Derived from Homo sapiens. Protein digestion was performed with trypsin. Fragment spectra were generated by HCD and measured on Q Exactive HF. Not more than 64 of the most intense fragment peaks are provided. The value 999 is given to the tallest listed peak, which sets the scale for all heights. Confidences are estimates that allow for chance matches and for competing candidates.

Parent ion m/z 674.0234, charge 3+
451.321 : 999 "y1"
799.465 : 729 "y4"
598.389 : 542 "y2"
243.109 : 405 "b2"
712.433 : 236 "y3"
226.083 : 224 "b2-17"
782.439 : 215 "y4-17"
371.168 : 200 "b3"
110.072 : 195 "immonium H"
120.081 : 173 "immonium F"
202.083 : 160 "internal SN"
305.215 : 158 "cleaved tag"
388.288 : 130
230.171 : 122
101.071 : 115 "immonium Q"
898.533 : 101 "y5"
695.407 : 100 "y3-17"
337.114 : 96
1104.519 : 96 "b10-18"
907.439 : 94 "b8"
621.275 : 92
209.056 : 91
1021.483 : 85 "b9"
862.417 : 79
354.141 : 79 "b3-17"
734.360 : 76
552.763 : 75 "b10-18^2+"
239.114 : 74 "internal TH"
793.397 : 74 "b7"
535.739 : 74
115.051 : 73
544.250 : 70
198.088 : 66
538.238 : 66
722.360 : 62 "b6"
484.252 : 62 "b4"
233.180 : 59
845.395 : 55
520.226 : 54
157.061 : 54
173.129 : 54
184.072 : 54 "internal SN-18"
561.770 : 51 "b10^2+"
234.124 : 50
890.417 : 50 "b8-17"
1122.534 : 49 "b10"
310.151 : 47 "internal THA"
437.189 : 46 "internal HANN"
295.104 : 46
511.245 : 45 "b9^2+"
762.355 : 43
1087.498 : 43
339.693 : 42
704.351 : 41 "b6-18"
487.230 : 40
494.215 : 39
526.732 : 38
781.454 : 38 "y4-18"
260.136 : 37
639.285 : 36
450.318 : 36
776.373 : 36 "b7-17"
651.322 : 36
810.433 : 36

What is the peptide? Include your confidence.
NQQITHANNTVSNFK[TMTpro]
How sure: 99%

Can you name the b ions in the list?
b2, b3, b4, b6, b7, b8, b9 and b10.

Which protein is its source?
Heat shock protein 105 kDa (HSPH1, Q92598), residues 54 to 68.